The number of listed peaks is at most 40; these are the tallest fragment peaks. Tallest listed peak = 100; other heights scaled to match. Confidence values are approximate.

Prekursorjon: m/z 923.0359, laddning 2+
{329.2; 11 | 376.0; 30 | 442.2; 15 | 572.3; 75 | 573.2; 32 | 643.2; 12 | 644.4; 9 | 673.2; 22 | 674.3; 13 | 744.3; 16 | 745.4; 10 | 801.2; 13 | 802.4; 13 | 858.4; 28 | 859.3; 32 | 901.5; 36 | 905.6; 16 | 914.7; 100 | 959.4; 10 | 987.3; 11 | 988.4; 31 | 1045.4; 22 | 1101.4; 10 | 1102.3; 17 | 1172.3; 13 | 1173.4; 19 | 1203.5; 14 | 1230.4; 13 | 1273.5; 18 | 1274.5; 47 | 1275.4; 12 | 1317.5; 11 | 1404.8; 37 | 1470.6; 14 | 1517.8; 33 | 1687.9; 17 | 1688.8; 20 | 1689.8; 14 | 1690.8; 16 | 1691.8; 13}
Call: (tmt)-VLSNTGWGQTPVK(tmt), 0.99
PTMs: a TMT 6/10/11-plex tag on the N-terminus and a TMT 6/10/11-plex tag on K13
Molecular formula: C78[13C]8H139N19[15N]2O23
Mass error: +0.6 ppm
Explained intensity: 34%
Backbone bonds with an ion: 8 of 12
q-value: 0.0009
Source protein: Trinucleotide repeat-containing gene 6C protein (TNRC6C, Q9HCJ0)
Location: 653-665
Protein's organism: Homo sapiens
Neutral mass: 1844.057 Da
Peaks accounted for: 329.2 -> b1, 376.0 -> y1, 442.2 -> b2, 572.3 -> y3, 573.2 -> y3 isotope, 643.2 -> b4, 673.2 -> y4, 744.3 -> b5, 745.4 -> b5 isotope, 801.2 -> y5 or b6, 858.4 -> y6, 987.3 -> b7, 1101.4 -> y8, 1273.5 -> b10

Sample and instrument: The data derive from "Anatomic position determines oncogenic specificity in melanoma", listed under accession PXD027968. The sample originates from Homo sapiens. Recorded for this sample: strain: WM3918; material: melanoma cells; genotype: CRKL overexpression; extract: anti-V5 immunoprecipitation; multiplexed groups: V5-tagged CRKL bait (6 replicates) and untagged CRKL control (5 replicates). Digestion: trypsin. The instrument was Orbitrap Fusion Lumos, and the fragmentation method was CID. Fragment tolerance: 0.5 m/z.